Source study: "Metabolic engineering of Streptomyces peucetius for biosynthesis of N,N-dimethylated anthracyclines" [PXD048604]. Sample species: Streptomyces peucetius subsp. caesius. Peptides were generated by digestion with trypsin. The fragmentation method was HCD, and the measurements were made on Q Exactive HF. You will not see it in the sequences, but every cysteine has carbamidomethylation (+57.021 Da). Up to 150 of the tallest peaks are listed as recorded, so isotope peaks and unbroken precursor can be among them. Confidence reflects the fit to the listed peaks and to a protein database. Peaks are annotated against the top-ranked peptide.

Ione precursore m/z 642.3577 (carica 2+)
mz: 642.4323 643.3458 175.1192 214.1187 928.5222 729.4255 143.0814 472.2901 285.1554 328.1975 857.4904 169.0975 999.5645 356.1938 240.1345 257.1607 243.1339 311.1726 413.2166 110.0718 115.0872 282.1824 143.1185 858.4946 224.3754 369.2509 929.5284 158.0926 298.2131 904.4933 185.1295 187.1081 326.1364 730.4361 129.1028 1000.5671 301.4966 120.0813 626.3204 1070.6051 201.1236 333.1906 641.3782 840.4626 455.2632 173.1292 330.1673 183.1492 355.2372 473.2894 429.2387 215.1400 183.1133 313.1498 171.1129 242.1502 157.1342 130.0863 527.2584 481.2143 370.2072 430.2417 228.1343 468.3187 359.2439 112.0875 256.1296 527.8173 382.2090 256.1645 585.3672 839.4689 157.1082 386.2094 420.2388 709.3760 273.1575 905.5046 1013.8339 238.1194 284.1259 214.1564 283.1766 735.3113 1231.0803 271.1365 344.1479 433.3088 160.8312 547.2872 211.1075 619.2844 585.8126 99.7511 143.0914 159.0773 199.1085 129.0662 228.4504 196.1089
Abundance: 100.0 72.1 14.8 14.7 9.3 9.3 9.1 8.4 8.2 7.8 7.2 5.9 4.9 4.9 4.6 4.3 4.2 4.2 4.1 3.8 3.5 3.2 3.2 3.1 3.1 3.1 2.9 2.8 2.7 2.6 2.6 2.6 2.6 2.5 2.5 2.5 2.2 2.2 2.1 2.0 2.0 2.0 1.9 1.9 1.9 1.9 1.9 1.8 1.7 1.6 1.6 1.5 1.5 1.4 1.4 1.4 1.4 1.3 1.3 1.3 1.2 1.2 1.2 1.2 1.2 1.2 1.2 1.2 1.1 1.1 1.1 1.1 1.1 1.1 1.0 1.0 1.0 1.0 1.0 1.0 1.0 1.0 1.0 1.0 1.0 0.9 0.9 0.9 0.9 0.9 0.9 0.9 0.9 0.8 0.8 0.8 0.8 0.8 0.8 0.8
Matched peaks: imm(R-NH3) at 112.09 | a(2) at 115.09 | b(2) at 143.08 | internal GL-CO at 143.12 | y(1)-H2O at 157.11 | y(1)-NH3 at 158.09 | internal GL at 171.11 | internal IS-CO at 173.13 | y(1) at 175.12 | internal IS-H2O at 183.11 | b(3)-H2O at 196.11 | internal IS at 201.12 | b(3) at 214.12 | a(4) at 257.16 | b(4) at 285.16 | a(5) at 328.20 | b(5) at 356.19 | y(8)-H2O++ at 420.24 | y(8)++ at 429.24 | y(4)-NH3 at 455.26 | y(4) at 472.29 | y(4) isotope at 473.29 | y(5) at 585.37 | y(7) at 729.43 | y(8)-H2O at 839.47 | y(8)-NH3 at 840.46 | y(8) at 857.49 | y(8) isotope at 858.49 | y(9) at 928.52 | y(9) isotope at 929.53 | y(10) at 999.56 | y(10) isotope at 1000.57 | y(11) at 1070.61
ID: AAAAAAQSGLPISR, probability 0.99
Molecular formula: C54H94N18O18 | Monoisotopic mass: 1282.6993 Da | Error: +1.2 ppm | Explained intensity: 33% | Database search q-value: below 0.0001 | Observed mass: 1282.701 Da